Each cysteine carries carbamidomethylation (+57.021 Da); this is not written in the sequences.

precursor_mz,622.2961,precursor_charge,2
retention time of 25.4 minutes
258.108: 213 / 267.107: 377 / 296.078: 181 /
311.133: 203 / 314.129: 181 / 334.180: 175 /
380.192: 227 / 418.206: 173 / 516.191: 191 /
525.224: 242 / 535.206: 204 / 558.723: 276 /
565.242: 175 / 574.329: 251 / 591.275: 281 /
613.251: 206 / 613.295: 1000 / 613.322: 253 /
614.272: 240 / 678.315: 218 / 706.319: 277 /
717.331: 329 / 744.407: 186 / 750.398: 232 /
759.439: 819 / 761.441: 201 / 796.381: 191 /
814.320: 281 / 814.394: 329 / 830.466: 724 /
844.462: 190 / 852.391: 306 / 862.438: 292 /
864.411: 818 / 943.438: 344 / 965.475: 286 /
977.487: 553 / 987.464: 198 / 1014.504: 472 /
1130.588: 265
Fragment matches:
| m/z | ion |
|---|---|
| 717.331 | y7 |
| 864.411 | y8 +F |
| 977.487 | y9 +L |
| 267.107 | b2 +EH |
| 380.192 | b3 +L |
| 613.295 | p-H2O++ |
Best candidate: EHLFSDGPDVK
Probability: 0.90
Chemical formula: C55H82N14O19
Error: -8.4 ppm
Matched intensity: 26%
Cleavages seen: 3 of 10
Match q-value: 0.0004
Protein match: Spatacsin (SPG11, Q96JI7)
Species: Homo sapiens
Residues whose order the peaks leave open: E1-H2, S5-K11

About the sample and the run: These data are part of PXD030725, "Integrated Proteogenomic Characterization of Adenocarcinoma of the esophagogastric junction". Source organism: Homo sapiens. Experimental condition: material: esophagogastric junction tissue. Enzyme: trypsin. Run on autoflex.